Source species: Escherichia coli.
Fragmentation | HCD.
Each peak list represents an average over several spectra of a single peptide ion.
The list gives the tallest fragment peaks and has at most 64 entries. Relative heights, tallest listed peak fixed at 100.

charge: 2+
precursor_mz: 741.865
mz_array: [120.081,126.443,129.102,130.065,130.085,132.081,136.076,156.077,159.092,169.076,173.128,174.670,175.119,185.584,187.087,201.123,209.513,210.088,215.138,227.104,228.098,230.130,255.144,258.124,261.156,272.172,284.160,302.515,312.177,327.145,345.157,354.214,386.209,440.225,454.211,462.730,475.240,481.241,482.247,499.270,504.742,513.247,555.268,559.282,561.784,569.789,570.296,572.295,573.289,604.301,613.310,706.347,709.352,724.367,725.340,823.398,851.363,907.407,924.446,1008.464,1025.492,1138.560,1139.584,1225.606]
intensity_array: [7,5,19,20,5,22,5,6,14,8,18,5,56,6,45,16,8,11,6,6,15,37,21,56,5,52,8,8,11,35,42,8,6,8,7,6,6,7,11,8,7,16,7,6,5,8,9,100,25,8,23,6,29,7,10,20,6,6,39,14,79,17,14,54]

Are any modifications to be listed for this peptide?
Nope.

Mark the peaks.
* 175.119 = y1+ +R
* 312.177 = y2+ +H
* 475.240 = y3+ +Y
* 572.295 = y4+ +P
* 709.352 = y5+ +H
* 823.398 = y6+ +N
* 924.446 = y7+ +T
* 462.730 = y7++
* 1025.492 = y8+ +T
* 513.247 = y8++
* 1138.560 = y9+ +I
* 569.789 = y9++
* 1225.606 = y10+ +S
* 613.310 = y10++
* 706.347 = y11++ +W
* 258.124 = b2+ +AW
* 345.157 = b3+ +S
* 559.282 = b5+ +IT
* 504.742 = b9++
* 555.268 = y4-NH3+
* 907.407 = y7-NH3+
* 454.211 = y7-NH3++
* 604.301 = y10-H2O++
* 327.145 = b3-H2O+
* 440.225 = b4-H2O+
* 230.130 = a2+
* 173.128 = internal SI-CO
* 201.123 = internal SI
* 215.138 = internal IT
* 136.076 = immonium Y
* 159.092 = immonium W
* 570.296 = y9++ isotope
* 573.289 = y4+ isotope

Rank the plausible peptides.
1. AWSITTNHPYHR (prob. 99%)

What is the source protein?
Ribosomal RNA large subunit methyltransferase H (rlmH, P0A8I8), residues 143 to 154.

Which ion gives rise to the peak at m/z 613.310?
m/z 613.310, ion y10++, the last 10 residues (SITTNHPYHR), charge 2+.

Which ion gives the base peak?
The ion at m/z 572.295 is y4+, corresponding to the last 4 residues (PYHR), charge 1+.